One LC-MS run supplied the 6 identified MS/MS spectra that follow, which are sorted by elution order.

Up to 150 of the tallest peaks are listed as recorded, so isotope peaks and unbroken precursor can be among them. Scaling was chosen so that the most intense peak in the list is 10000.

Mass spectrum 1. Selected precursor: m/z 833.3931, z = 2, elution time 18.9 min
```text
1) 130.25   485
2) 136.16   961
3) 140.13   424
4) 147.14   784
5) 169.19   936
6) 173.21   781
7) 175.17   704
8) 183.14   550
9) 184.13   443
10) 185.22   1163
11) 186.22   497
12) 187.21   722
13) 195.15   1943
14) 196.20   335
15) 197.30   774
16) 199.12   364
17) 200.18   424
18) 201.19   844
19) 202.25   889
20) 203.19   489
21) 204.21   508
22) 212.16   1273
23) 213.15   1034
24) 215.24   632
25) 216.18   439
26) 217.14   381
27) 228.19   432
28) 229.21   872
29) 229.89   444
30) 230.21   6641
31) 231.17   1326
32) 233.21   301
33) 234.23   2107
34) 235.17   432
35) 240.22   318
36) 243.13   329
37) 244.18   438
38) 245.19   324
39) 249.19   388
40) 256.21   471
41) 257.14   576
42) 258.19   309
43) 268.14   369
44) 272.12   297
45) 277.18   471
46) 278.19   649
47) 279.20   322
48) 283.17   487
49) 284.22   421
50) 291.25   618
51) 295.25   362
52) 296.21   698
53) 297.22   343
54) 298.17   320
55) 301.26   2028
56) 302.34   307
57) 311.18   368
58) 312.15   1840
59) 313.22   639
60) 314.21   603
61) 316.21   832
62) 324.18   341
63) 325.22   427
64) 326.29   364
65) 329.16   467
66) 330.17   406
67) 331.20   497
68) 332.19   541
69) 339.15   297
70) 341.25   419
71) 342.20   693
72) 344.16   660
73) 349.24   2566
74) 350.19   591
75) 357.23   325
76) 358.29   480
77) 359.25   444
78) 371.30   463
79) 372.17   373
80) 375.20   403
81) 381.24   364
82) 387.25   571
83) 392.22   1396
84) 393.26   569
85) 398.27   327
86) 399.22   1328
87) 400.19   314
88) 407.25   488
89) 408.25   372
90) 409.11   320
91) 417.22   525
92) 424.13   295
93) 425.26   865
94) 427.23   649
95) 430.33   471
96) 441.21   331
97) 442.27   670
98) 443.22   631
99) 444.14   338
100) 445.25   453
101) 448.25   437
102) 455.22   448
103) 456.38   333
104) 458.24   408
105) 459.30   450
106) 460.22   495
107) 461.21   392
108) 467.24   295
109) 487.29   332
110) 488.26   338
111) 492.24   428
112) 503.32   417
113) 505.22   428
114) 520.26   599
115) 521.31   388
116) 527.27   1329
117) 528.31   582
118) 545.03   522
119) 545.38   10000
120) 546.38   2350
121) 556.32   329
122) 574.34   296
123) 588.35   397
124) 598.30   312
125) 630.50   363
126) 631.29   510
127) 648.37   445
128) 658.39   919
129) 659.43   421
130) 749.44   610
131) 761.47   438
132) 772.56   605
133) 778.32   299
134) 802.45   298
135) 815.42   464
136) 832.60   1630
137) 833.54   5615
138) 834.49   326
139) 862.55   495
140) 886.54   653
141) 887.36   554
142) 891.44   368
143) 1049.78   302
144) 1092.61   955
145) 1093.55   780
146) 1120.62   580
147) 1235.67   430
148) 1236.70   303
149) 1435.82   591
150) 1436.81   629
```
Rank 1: TQAEDAYNNLPVDSK picked at isotope +1
Reliability: 0.99
Formula: C70H109N19O28
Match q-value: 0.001
Species: Apis mellifera
Assignments: 136.16 imm(Y), 147.14 y1, 202.25 a2, 212.16 b2-H2O, 230.21 b2, 234.23 y2, 283.17 b3-H2O, 301.26 b3, 331.20 y3-H2O, 332.19 y3-NH3, 349.24 y3, 350.19 y3 iso1, 448.25 y4, 527.27 b5-H2O, 545.38 y5, 546.38 y5 iso1, 588.35 a6, 598.30 b6-H2O, 658.39 y6, 659.43 y6 iso1, 761.47 b7-H2O, 772.56 y7, 886.54 y8, 1092.61 a10, 1235.67 y11, 1236.70 y11 iso1, 1435.82 y13, 1436.81 y13 iso1

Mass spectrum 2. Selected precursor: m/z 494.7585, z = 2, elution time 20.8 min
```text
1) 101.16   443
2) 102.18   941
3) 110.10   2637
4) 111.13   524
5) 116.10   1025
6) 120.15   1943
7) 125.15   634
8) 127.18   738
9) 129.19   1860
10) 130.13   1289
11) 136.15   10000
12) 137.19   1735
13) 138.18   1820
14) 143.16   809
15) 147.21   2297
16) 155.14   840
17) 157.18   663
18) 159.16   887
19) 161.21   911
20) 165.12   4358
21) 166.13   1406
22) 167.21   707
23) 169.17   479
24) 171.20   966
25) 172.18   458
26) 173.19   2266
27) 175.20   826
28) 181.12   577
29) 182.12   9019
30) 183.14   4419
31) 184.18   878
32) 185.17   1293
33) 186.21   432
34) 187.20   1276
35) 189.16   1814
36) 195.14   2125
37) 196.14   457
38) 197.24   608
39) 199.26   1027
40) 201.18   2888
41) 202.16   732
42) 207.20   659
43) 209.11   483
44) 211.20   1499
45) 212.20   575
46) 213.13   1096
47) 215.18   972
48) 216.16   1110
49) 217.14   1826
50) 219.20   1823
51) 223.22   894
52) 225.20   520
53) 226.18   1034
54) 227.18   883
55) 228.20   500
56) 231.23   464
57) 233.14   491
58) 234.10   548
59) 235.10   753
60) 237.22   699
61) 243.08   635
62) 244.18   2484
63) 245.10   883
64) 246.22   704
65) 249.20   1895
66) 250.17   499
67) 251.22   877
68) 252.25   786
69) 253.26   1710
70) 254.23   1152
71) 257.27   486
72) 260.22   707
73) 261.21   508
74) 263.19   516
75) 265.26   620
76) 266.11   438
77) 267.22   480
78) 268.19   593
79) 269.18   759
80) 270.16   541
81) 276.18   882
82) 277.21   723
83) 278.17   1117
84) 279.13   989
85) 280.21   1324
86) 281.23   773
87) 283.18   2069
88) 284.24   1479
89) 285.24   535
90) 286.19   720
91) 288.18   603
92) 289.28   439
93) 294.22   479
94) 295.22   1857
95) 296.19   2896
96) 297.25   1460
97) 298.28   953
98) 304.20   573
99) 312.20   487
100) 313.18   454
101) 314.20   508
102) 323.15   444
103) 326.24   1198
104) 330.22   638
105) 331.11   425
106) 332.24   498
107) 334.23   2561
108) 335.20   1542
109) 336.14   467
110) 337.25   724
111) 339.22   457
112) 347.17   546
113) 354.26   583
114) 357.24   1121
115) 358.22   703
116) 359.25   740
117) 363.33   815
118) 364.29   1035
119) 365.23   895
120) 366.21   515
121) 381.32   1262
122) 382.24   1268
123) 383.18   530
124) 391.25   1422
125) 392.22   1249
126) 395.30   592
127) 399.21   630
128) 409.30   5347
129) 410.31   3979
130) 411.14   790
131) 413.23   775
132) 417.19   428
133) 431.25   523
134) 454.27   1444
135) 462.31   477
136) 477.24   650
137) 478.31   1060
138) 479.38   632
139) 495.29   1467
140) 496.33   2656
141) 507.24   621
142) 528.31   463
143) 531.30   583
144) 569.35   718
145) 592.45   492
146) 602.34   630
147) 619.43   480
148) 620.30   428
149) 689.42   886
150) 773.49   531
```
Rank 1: HGTIPLSTY
Reliability: 0.99
Formula: C45H69N11O14
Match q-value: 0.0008
Species: Apis mellifera
Specificity: one end was not made by the enzyme
Assignments: 136.15 imm(Y), 165.12 y1-NH3, 182.12 y1, 195.14 b2, 268.19 a3, 278.17 b3-H2O, 283.18 y2, 296.19 b3, 391.25 b4-H2O, 409.30 b4, 619.43 b6

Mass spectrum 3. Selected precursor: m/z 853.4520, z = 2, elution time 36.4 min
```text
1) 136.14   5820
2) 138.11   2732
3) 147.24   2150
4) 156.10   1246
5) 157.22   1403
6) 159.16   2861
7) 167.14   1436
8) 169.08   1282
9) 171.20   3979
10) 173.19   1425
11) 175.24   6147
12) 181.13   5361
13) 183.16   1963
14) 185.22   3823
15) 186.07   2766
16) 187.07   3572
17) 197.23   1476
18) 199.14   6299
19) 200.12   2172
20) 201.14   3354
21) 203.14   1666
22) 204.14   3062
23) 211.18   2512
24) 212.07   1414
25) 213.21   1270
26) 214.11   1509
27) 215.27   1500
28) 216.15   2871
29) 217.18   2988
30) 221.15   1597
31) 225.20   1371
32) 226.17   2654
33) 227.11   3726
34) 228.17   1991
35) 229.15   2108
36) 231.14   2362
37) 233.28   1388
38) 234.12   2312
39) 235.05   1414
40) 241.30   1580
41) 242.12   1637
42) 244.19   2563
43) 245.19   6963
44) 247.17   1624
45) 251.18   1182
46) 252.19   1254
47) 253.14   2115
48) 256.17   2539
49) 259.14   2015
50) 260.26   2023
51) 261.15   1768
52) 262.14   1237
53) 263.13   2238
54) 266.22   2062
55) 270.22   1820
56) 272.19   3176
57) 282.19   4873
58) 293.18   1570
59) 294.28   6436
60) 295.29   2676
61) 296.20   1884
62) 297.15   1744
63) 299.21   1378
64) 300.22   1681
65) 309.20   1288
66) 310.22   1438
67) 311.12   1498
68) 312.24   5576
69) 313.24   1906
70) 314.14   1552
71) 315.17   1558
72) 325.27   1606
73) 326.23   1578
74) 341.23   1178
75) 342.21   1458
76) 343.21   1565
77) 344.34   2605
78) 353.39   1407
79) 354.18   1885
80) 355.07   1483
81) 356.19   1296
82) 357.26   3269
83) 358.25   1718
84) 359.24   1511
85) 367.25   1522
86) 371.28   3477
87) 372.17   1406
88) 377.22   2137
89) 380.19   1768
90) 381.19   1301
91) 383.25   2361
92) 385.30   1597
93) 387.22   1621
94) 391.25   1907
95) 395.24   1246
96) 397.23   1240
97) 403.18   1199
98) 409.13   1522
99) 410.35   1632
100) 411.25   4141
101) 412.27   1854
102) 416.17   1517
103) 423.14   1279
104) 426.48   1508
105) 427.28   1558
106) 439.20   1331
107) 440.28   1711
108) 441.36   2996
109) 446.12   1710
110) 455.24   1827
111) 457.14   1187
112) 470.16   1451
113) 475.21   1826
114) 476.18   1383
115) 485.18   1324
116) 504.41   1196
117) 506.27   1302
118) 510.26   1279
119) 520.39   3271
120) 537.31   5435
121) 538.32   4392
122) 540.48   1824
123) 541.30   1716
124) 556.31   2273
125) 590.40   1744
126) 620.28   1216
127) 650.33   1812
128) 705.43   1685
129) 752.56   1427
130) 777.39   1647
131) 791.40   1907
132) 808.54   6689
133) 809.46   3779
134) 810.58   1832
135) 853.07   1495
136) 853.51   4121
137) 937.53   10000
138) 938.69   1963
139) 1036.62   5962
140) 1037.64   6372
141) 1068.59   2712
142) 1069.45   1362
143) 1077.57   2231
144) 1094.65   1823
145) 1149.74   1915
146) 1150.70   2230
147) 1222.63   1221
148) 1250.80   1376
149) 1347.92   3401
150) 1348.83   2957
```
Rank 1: EDIPTLVEGTLPQHR picked at isotope +1
Reliability: 0.99
Formula: C74H121N21O25
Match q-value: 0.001
Species: Apis mellifera
Assignments: 157.22 y1-H2O, 175.24 y1, 217.18 a2, 227.11 b2-H2O, 245.19 b2, 294.28 y2-H2O, 312.24 y2, 358.25 b3, 427.28 a4, 440.28 y3, 455.24 b4, 537.31 y4, 556.31 b5, 808.54 y7, 809.46 y7 iso1, 937.53 y8, 938.69 y8 iso1, 1036.62 y9, 1149.74 y10, 1150.70 b11-H2O, 1250.80 y11, 1347.92 y12, 1348.83 y12 iso1

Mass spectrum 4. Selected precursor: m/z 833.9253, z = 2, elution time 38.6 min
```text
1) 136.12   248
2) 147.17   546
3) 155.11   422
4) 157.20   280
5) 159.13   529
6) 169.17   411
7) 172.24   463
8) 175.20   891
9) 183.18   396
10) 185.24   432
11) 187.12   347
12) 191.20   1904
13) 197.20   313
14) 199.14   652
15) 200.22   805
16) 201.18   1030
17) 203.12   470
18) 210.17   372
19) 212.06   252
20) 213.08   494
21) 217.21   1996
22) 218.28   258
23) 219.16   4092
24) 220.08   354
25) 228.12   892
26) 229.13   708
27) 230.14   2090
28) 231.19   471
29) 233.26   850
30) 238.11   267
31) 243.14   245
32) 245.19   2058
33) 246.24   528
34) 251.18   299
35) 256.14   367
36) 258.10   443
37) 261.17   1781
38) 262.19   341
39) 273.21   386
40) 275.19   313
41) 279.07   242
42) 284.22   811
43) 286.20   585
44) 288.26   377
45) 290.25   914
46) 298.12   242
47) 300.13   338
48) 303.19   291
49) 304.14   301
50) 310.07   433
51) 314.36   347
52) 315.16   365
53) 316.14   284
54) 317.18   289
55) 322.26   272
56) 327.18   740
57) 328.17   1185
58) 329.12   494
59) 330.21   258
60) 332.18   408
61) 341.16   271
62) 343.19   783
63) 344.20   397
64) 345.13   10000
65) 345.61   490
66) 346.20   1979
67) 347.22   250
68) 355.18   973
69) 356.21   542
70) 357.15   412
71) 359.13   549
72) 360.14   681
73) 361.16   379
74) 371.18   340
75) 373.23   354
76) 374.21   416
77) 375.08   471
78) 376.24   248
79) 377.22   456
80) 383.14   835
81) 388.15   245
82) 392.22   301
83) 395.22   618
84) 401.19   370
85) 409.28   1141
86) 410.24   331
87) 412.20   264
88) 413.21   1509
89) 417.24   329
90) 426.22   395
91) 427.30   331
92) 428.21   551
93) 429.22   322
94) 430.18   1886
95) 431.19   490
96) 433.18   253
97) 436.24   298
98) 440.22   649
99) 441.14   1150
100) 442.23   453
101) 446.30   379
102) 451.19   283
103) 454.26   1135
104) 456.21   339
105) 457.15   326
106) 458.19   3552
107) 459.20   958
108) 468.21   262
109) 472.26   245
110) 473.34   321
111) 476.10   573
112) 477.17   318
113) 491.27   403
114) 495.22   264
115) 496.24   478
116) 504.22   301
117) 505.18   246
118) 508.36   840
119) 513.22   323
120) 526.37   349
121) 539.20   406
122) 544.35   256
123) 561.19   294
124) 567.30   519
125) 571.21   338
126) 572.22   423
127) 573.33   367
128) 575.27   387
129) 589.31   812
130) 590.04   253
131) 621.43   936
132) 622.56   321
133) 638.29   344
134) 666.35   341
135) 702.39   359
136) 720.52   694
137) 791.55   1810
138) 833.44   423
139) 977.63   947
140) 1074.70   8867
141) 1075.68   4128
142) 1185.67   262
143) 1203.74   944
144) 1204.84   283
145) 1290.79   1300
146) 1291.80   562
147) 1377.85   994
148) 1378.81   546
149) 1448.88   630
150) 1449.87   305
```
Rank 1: FAASSEPGEAVIVSFR
Reliability: 0.99
Formula: C75H115N19O24
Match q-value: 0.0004
Species: Apis mellifera
Specificity: one end was not made by the enzyme
Assignments: 157.20 y1-H2O, 175.20 y1, 191.20 a2, 201.18 b2-H2O, 219.16 b2, 290.25 b3, 322.26 y2, 377.22 b4, 409.28 y3, 410.24 y3 iso1, 446.30 b5-H2O, 508.36 y4, 575.27 b6-H2O, 621.43 y5, 622.56 y5 iso1, 720.52 y6, 791.55 y7, 977.63 y9, 1074.70 y10, 1075.68 y10 iso1, 1185.67 y11-H2O, 1203.74 y11, 1204.84 y11 iso1, 1290.79 y12, 1291.80 y12 iso1, 1377.85 y13, 1378.81 y13 iso1, 1448.88 y14, 1449.87 y14 iso1

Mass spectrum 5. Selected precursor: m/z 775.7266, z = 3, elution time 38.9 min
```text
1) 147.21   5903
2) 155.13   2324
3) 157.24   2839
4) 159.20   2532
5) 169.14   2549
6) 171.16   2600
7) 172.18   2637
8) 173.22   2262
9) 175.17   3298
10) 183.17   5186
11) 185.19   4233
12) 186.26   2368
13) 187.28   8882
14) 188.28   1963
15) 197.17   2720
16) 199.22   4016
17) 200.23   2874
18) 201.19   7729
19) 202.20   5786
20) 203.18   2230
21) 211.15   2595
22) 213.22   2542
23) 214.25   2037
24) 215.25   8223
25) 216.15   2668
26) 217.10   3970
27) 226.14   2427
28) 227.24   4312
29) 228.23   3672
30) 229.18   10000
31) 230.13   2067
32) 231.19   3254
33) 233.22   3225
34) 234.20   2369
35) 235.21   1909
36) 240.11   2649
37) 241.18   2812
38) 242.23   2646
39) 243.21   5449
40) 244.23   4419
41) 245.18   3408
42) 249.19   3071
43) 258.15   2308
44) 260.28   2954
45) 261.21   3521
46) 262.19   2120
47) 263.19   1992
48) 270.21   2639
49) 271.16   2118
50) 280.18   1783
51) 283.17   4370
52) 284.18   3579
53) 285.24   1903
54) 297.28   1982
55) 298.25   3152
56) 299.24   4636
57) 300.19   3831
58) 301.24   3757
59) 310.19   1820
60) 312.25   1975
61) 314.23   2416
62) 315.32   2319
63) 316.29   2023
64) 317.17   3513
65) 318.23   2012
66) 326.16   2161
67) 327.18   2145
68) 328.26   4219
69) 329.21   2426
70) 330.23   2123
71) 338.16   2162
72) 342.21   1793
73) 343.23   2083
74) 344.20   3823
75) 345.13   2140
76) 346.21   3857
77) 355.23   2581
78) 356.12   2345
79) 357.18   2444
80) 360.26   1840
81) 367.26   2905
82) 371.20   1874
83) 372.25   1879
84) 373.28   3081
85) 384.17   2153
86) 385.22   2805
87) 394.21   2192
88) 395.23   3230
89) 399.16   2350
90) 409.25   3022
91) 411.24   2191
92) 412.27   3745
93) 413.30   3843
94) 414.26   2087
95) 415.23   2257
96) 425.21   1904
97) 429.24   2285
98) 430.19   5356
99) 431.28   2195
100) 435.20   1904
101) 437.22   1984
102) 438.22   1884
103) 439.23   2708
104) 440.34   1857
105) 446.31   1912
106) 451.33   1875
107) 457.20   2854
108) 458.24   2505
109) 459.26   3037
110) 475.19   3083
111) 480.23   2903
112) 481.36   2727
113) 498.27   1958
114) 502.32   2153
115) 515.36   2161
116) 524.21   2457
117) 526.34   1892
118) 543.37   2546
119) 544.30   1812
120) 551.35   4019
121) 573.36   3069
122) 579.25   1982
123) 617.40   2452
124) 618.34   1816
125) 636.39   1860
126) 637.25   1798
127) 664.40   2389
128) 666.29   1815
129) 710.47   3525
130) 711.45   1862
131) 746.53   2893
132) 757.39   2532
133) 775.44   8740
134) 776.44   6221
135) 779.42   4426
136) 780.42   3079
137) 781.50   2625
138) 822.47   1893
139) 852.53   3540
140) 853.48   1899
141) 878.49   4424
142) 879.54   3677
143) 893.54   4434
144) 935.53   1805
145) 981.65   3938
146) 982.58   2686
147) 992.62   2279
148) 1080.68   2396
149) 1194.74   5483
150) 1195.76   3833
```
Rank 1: IDSNIEDTEINVEAAHAEILK picked at isotope +1
Reliability: 0.99
Formula: C99H162N26O38
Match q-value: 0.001
Species: Apis mellifera
Assignments: 147.21 y1, 201.19 a2, 211.15 b2-H2O, 229.18 b2, 260.28 y2, 298.25 b3-H2O, 373.28 y3, 412.27 b4-H2O, 430.19 b4, 502.32 y4, 526.34 b5-NH3, 543.37 b5, 573.36 y5, 710.47 y6, 711.45 y6 iso1, 781.50 y7, 852.53 y8, 853.48 y8 iso1, 981.65 y9, 982.58 y9 iso1, 1080.68 y10, 1194.74 y11, 1195.76 y11 iso1

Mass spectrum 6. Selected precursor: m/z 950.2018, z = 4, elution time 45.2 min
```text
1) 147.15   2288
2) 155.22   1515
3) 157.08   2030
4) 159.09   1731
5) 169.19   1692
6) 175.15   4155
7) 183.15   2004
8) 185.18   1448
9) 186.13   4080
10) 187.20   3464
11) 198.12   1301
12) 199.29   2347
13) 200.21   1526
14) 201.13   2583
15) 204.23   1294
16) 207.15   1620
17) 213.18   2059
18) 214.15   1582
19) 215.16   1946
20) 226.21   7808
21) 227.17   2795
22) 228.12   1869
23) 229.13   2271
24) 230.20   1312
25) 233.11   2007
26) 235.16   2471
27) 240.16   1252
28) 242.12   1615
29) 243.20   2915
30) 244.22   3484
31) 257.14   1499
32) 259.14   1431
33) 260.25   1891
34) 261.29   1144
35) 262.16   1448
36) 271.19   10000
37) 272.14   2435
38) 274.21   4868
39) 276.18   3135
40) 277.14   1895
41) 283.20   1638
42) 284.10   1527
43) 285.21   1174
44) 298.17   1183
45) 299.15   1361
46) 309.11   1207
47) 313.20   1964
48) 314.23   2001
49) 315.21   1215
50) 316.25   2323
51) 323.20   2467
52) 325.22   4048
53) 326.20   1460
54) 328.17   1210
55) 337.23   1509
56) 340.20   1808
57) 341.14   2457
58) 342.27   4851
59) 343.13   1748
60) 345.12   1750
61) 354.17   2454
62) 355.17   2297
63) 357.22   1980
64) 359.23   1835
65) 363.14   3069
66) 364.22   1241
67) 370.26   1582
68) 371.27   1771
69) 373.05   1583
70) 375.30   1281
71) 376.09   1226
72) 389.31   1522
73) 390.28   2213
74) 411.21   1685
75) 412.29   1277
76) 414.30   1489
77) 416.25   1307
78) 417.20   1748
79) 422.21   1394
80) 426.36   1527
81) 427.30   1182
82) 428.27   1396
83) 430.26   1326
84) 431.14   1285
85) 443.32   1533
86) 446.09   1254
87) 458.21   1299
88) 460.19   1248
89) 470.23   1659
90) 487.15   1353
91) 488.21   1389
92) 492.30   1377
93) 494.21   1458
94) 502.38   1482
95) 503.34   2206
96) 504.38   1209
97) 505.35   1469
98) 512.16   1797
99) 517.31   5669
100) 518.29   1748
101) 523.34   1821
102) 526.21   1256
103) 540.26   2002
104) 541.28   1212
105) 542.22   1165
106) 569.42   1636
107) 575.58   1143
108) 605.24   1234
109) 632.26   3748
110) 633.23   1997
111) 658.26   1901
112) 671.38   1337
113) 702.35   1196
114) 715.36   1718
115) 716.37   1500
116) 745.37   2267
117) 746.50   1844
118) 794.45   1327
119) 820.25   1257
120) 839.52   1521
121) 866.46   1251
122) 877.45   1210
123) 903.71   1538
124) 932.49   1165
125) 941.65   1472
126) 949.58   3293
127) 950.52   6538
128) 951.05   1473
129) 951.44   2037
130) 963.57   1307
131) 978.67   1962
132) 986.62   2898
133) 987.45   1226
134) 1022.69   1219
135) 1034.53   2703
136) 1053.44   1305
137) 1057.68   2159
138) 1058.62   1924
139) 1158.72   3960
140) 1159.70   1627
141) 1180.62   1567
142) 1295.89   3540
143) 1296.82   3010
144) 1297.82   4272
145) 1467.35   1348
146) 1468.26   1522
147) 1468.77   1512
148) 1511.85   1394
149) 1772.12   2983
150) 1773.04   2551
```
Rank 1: VGNVSFQMPQQGEMTFDKPYSEHTAQLIDNEVR picked at isotope +2
Reliability: 0.90
Formula: C164H251N45O55S2
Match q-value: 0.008
Species: Apis mellifera
Assignments: 157.08 b2 or y1-H2O, 175.15 y1, 243.20 a3, 271.19 b3, 274.21 y2, 342.27 a4, 370.26 b4, 517.31 y4, 518.29 y4 iso1, 632.26 y5, 633.23 y5 iso1, 715.36 b7-NH3, 745.37 y6, 986.62 y8, 987.45 y8 iso1, 1057.68 y9, 1158.72 y10, 1159.70 y10 iso1, 1295.89 y11, 1296.82 y11 iso1, 1467.35 y25++, 1511.85 y13

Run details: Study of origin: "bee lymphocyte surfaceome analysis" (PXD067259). The origin of the sample is Apis mellifera. Recorded for this sample: material: hemocytes; extract: cell-surface tryptic shaving peptides. Proteolytic enzyme: trypsin. Instrument: Orbitrap Exploris 240, HCD. Expect fragment mass errors of up to 0.5 m/z.